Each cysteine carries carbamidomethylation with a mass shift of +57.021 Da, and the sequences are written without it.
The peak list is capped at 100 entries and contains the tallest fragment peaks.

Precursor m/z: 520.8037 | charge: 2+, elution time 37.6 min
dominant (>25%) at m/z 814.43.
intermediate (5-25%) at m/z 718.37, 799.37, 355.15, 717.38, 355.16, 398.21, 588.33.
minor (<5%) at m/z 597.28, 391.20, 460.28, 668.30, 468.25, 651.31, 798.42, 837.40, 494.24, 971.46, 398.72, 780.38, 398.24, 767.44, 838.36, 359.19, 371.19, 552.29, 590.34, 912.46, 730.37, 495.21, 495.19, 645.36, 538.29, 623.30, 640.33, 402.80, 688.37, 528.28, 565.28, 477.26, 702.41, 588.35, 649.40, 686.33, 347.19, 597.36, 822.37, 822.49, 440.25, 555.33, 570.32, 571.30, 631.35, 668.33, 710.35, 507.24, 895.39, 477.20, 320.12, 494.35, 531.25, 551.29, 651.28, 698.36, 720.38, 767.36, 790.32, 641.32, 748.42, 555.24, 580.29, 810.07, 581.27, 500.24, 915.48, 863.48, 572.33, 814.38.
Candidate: LIPEQIEAK
Confidence in the match: 99%
Alternatives: none in contention
Modified residues: none; Elemental formula: C47H81N11O15; Calculated mass: 1039.5914 Da; Explained intensity: 47%; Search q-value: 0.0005; Observed mass: 1039.593 Da
Assigned peaks: y3 = 347.19, y4 = 460.28, y5 = 588.33, y6 = 717.38, y6++ = 359.19, y7 = 814.43, y5-H2O = 570.32, y5-NH3 = 571.30, y7-H2O++ = 398.72, internal-EQI = 371.19, internal-IPEQ = 468.25, internal-EQIE = 500.24, internal-PEQIE = 597.28, internal-PEQIEA = 668.33

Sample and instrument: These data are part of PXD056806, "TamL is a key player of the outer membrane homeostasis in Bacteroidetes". This one is from Flavobacterium johnsoniae. Sample details: medium: CYE medium. Digestion enzyme: trypsin. The experiment used timsTOF Pro as its mass spectrometer.